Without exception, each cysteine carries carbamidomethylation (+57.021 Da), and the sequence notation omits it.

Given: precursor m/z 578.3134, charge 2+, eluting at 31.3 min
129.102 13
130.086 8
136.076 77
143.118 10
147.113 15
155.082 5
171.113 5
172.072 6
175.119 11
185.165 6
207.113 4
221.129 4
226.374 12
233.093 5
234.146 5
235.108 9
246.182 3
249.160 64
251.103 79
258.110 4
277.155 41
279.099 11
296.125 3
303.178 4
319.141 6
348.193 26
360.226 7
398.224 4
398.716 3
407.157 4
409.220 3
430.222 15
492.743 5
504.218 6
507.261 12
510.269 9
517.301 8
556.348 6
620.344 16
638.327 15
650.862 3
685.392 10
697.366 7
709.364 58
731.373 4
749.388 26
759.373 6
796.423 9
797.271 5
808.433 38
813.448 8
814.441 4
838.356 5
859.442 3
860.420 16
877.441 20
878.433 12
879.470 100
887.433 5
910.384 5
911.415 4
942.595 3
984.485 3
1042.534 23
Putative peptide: IYAVAQTAYR (prob. 0.99)
PTMs: none; Precursor error: +3.3 ppm; Cleavages seen: 8 of 9; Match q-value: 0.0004; Protein match: Unconventional myosin-XVIIIa (MYO18A, Q92614); Position in protein: 474-483; Measured neutral mass: 1154.612 Da; Termini: one end was not made by the enzyme
Annotation: 136.08 = imm(Y), 143.12 = internal-AV-CO, 171.11 = internal-AV, 175.12 = y1, 207.11 = internal-YA-CO, 235.11 = internal-YA, 249.16 = a2, 277.16 = b2, 348.19 = b3, 409.22 = y3, 510.27 = y4, 638.33 = y5, 709.36 = y6, 808.43 = y7, 879.47 = y8, 1042.53 = y9

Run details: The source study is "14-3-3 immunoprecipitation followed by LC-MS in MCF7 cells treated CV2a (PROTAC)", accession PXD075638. Sample: Homo sapiens. The study tests whether a molecular glue-based PROTAC (CV2a), linking a 14-3-3/ERα stabilizer to a VHL ligand, stabilizes the 14-3-3/ERα complex in cells. MCF7 cells were treated with vehicle (DMSO) or 10 µM CV2a for 6 or 24 h, and endogenous 14-3-3 was immunoprecipitated and its interactors were profiled by label-free LC-MS/MS. Sample details: strain: MCF7; material: cells; extract: pan-14-3-3 immunoprecipitation. Proteolysis: trypsin. Mass spectrometer Orbitrap Exploris 480, fragmentation HCD.